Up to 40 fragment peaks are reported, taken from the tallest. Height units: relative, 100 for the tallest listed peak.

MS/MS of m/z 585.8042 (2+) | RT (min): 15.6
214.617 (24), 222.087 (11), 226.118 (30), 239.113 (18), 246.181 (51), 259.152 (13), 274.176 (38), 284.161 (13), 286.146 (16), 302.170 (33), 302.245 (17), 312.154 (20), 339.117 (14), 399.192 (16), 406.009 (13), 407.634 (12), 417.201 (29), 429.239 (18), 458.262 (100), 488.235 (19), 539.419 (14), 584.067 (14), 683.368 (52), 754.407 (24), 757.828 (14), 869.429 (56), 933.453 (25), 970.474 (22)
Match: K[Lactyl]TDAPQPDVK
Probability: 75%
Alternative assignments: none of these (confidence 25%)
Measured neutral mass: 1169.594 Da
Fragment matches: 458.262: y4 | 869.429: y8 | 683.368: y6 | 246.181: y2 | 274.176: a2 | 302.170: b2 | 226.118: internal PQ | 417.201: b3 | 754.407: y7 | 970.474: y9 | 312.154: internal PDV | 488.235: b4 | 399.192: b3-H2O | 284.161: b2-H2O

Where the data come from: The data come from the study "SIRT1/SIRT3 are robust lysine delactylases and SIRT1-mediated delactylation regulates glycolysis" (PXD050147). Sample organism: Homo sapiens. Experimental condition: strain: HepG2; material: cells; health: hepatoblastoma; genotype: SIRT1 knockout; extract: lysine lactylation peptide enrichment (pan anti-Kla). Cleaved with trypsin. Instrument and fragmentation method: Q Exactive HF, HCD.